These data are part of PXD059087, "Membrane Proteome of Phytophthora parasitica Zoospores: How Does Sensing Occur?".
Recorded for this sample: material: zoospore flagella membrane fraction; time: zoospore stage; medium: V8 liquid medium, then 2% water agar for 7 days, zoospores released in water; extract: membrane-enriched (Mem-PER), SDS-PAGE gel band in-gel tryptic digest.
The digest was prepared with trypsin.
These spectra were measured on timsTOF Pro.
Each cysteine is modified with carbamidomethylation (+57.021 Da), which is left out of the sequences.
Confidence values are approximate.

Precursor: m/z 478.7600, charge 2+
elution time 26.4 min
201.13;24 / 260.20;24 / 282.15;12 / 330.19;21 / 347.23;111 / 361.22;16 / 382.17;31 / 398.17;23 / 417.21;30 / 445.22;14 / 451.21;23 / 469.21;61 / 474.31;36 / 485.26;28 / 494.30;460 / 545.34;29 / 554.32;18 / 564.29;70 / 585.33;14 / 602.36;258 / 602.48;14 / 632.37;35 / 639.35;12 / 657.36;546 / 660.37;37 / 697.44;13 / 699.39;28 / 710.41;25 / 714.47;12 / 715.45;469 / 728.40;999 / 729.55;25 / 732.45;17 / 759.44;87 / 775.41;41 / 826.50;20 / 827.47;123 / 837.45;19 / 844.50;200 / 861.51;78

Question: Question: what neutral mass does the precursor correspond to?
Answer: It is 955.505 Da, since (m/z − 1.00728) × 2 gives that value.

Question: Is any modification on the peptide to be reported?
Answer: None to report.

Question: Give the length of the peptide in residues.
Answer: It contains 8 residues.

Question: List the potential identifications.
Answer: EVAYFSLK
Match confidence: secure

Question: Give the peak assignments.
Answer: 201.13: a2; 260.20: y2; 282.15: b3-H2O; 347.23: y3; 382.17: internal AYF; 398.17: internal YFS; 469.21: internal AYFS; 494.30: y4; 639.35: y5-H2O; 657.36: y5; 728.40: y6; 827.47: y7

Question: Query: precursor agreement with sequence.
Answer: The theoretical m/z is 478.7580, which gives an error of +4.1 ppm.

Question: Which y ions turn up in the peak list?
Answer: y2, y3, y4, y5, y6 and y7.

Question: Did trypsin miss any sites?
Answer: No.